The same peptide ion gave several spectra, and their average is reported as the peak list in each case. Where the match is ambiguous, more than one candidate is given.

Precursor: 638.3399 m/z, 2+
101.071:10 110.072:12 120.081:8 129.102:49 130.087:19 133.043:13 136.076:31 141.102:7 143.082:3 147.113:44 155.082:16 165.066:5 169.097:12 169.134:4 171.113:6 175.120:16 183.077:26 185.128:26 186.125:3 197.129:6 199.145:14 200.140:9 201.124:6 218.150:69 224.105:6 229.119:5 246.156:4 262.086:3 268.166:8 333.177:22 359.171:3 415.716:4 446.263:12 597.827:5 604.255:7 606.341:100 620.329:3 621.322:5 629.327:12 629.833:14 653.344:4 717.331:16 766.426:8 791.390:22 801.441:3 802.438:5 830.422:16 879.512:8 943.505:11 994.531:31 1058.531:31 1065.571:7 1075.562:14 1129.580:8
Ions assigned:
* 147.113 = y1
* 218.150 = y2
* 333.177 = y3
* 446.263 = y4
* 604.255 = b5
* 717.331 = b6
* 359.171 = b6++
* 830.422 = b7
* 415.716 = b7++
* 943.505 = b8
* 1058.531 = b9
* 1129.580 = b10
* 129.102 = y1-H2O
* 130.087 = y1-NH3
* 200.140 = y2-H2O
* 201.124 = y2-NH3
* 653.344 = b6-CH4SO
* 766.426 = b7-CH4SO
* 879.512 = b8-CH4SO
* 994.531 = b9-CH4SO
* 1065.571 = b10-CH4SO
* 606.341 = precursor-CH4SO++
* 629.327 = precursor-H2O++
* 629.833 = precursor-NH3++
Suggested sequence: NRM[Oxidation]GEIIIDAK, 99%
PTMs: oxidation on M3
Molecular formula: C53H94N16O18S
Cleavages seen: 6 of 10
Protein: Alkyl hydroperoxide reductase subunit F (ahpF, P35340)
Protein positions: 465-475
Organism: Escherichia coli
Order not shown by the fragments: N1-E5

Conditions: The sample is from Escherichia coli. Tandem mass spectra were obtained by HCD.